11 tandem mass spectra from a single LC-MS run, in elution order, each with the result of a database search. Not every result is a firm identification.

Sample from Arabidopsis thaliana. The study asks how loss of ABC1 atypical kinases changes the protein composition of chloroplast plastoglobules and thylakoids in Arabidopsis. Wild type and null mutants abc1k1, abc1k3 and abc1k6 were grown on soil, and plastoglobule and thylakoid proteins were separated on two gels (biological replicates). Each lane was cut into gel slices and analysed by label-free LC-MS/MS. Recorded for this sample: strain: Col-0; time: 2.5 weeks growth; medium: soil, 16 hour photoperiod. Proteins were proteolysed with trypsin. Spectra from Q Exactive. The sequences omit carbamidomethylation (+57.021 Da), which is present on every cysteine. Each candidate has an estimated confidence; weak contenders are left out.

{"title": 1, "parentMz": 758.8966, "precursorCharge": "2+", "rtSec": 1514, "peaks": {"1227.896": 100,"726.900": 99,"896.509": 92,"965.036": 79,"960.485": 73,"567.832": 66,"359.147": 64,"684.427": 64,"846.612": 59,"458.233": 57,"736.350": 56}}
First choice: TGAEVVM(+15.99)EAVNKPR
Posterior probability: 60%
Fragment assignments: {"684.427": "y6", "960.485": "y8", "458.233": "b5"}

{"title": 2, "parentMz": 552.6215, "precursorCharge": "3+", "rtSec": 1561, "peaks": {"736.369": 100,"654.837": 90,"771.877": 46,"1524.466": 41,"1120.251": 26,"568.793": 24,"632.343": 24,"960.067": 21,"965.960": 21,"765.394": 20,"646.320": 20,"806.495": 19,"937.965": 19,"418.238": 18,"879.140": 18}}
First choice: LAYGDNSEFIKDKR
Posterior probability: 90%
Modifications: none
Intensity explained: 58%
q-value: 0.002
Fragment assignments: {"418.238": "y3", "806.495": "y6", "654.837": "y11²⁺", "736.369": "y12²⁺", "771.877": "y13²⁺", "646.320": "y11-NH3²⁺"}

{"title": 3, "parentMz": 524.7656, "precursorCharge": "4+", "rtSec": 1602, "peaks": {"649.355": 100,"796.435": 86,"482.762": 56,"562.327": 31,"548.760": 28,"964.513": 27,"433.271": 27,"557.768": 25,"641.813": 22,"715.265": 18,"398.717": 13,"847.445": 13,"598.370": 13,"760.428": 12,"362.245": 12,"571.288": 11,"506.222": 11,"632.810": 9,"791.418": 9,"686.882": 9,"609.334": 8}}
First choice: QAGEEAM(+15.99)KLASPAFSEASKK
Posterior probability: 90%
Modifications: oxidation on M7
Intensity explained: 83%
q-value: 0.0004
Fragment assignments: {"362.245": "y3", "433.271": "y4", "562.327": "y5", "649.355": "y6", "796.435": "y7", "398.717": "y7²⁺", "964.513": "y9", "482.762": "y9²⁺", "791.418": "y15²⁺", "609.334": "y12-H2O²⁺", "847.445": "y16-NH3²⁺", "715.265": "b7-H2O", "557.768": "b11-H2O²⁺", "641.813": "b13-H2O²⁺"}

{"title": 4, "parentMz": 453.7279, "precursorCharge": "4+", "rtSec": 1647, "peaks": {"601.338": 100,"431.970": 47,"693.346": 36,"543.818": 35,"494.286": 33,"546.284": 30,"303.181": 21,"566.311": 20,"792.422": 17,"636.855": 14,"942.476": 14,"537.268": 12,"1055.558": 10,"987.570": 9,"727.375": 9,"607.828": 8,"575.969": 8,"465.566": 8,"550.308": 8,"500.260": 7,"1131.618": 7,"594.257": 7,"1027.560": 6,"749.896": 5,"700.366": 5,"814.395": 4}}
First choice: SPETEHPNKVFGWGAR
Posterior probability: 90%
Modifications: none
Intensity explained: 41%
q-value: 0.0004
Taxon: Arabidopsis thaliana
Fragment assignments: {"303.181": "y3", "546.284": "y5", "693.346": "y6", "792.422": "y7", "1131.618": "y10", "566.311": "y10²⁺", "749.896": "y13²⁺", "500.260": "y13³⁺", "431.970": "y15⁴⁺", "594.257": "PETEH internal"}

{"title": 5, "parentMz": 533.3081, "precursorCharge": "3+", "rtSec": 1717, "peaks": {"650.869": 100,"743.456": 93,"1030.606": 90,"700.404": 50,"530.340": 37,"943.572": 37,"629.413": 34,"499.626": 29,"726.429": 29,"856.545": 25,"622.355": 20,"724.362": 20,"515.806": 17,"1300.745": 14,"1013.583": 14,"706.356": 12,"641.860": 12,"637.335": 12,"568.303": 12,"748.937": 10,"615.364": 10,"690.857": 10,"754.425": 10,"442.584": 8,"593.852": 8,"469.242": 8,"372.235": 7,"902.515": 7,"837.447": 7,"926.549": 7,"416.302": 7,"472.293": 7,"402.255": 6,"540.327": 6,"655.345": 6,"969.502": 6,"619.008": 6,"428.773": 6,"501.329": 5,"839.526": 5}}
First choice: TPVGGGVSSLNVNLRK
Posterior probability: 99%
Modifications: none
Intensity explained: 90%
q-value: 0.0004
Fragment assignments: {"416.302": "y3", "530.340": "y4", "629.413": "y5", "743.456": "y6", "372.235": "y6²⁺", "856.545": "y7", "428.773": "y7²⁺", "943.572": "y8", "472.293": "y8²⁺", "1030.606": "y9", "515.806": "y9²⁺", "593.852": "y11²⁺", "622.355": "y12²⁺", "1300.745": "y13", "650.869": "y13²⁺", "700.404": "y14²⁺", "748.937": "y15²⁺", "499.626": "y15³⁺", "469.242": "b6", "568.303": "b7", "655.345": "b8", "969.502": "b11", "726.429": "y6-NH3", "839.526": "y7-NH3", "926.549": "y8-NH3", "1013.583": "y9-NH3", "641.860": "y13-H2O²⁺", "637.335": "b8-H2O", "724.362": "b9-H2O", "837.447": "b10-H2O"}

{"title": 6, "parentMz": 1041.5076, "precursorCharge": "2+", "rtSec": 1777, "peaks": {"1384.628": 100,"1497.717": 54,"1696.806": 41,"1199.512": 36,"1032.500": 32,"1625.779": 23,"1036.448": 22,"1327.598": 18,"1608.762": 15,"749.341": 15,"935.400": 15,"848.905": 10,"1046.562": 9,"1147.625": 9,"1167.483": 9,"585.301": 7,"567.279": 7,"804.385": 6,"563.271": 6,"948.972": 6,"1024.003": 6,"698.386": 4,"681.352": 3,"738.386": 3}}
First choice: ANSLAQLGKYTGEGESEEAK
Posterior probability: 99%
Modifications: none
Intensity explained: 95%
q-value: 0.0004
Fragment assignments: {"563.271": "y5", "749.341": "y7", "935.400": "y9", "1036.448": "y10", "1199.512": "y11", "1327.598": "y12", "1384.628": "y13", "1497.717": "y14", "1625.779": "y15", "1696.806": "y16", "848.905": "y16²⁺", "948.972": "y18²⁺", "585.301": "b6", "698.386": "b7", "1046.562": "b10", "1147.625": "b11", "1608.762": "y15-NH3", "804.385": "y15-H2O²⁺", "681.352": "b7-NH3", "738.386": "b8-NH3", "1032.500": "precursor-H2O²⁺"}

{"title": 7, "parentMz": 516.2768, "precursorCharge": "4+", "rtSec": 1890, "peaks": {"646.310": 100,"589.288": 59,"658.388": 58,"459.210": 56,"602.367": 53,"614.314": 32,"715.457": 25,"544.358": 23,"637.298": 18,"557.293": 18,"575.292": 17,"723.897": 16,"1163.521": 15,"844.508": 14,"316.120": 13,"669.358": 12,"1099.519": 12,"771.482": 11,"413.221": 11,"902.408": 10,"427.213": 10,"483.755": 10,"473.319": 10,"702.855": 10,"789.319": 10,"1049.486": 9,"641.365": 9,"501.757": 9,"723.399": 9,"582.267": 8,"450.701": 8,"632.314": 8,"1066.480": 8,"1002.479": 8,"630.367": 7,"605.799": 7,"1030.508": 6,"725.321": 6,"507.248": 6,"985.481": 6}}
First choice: KPGM(+15.99)TRDDLFNINANIVK
Posterior probability: 90%
Modifications: oxidation on M4
Intensity explained: 48%
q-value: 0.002
Fragment assignments: {"658.388": "y6", "771.482": "y7", "459.210": "b8²⁺", "1030.508": "b9", "589.288": "b10²⁺", "646.310": "b11²⁺", "702.855": "b12²⁺", "641.365": "y6-NH3", "669.358": "b6-H2O", "450.701": "b8-NH3²⁺", "507.248": "b9-NH3²⁺", "637.298": "b11-H2O²⁺"}

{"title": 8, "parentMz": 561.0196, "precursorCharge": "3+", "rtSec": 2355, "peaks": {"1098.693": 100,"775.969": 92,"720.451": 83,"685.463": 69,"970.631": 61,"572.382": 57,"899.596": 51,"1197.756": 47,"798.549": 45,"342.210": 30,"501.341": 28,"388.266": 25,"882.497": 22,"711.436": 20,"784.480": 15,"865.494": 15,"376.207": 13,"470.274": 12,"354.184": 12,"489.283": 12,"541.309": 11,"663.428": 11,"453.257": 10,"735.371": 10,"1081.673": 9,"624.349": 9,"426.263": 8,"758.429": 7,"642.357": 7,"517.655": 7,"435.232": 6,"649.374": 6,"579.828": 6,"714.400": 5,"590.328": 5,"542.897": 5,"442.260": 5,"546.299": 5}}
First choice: LQGGKVQATLLALAGLK
Posterior probability: 99%
Modifications: none
Intensity explained: 75%
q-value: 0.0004
Fragment assignments: {"501.341": "y5", "572.382": "y6", "685.463": "y7", "798.549": "y8", "899.596": "y9", "970.631": "y10", "1098.693": "y11", "1197.756": "y12", "663.428": "y13²⁺", "720.451": "y15²⁺", "784.480": "y16²⁺", "442.260": "b9²⁺", "711.436": "b15²⁺", "1081.673": "y11-NH3", "775.969": "y16-NH3²⁺", "865.494": "b9-H2O"}

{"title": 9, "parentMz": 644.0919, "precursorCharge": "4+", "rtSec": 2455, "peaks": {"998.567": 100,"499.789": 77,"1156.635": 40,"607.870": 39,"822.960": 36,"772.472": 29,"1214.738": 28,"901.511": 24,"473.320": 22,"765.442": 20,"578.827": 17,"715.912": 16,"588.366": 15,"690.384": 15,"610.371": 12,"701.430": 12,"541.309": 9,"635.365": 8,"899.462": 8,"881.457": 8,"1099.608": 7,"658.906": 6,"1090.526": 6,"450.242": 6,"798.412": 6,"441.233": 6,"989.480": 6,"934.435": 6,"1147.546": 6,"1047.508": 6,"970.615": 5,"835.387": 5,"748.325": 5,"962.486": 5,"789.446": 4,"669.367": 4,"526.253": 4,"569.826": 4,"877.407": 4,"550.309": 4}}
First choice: VDTLMDKMLEQIGTPEALDLRGK
Posterior probability: 90%
Modifications: none
Intensity explained: 59%
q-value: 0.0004
Fragment assignments: {"473.320": "y4", "701.430": "y6", "772.472": "y7", "901.511": "y8", "998.567": "y9", "499.789": "y9²⁺", "1099.608": "y10", "550.309": "y10²⁺", "1156.635": "y11", "578.827": "y11²⁺", "635.365": "y12²⁺", "934.435": "b8", "1047.508": "b9", "541.309": "y10-H2O²⁺", "690.384": "y13-H2O²⁺", "526.253": "PEALD internal"}

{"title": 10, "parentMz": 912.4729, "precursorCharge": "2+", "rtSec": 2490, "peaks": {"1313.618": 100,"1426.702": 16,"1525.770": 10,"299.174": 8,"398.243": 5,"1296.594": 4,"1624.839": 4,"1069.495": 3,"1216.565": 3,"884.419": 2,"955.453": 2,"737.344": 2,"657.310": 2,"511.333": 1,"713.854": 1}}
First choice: AQVVIPFNAFGTMAMAR
Posterior probability: 99%
Modifications: none
Intensity explained: 99%
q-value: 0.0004
Fragment assignments: {"737.344": "y7", "884.419": "y8", "955.453": "y9", "1069.495": "y10", "1216.565": "y11", "1313.618": "y12", "657.310": "y12²⁺", "1426.702": "y13", "713.854": "y13²⁺", "1525.770": "y14", "1624.839": "y15", "299.174": "b3", "398.243": "b4", "1296.594": "y12-NH3"}

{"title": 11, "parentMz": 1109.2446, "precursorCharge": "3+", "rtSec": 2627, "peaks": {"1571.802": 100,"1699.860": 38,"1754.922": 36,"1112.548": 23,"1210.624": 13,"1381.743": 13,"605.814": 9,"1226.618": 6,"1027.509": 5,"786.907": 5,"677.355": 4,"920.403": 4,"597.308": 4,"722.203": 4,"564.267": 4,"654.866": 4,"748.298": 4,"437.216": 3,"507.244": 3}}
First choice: LRNEVNNEAAVLGFVGAPFTLSSYVIEGGSSK
Posterior probability: 60%
Fragment assignments: {"564.267": "y6", "677.355": "y7", "1226.618": "y12", "1571.802": "y15", "1699.860": "y17", "1210.624": "b11", "605.814": "b11²⁺", "1754.922": "b17", "1381.743": "b26²⁺", "597.308": "b11-NH3²⁺"}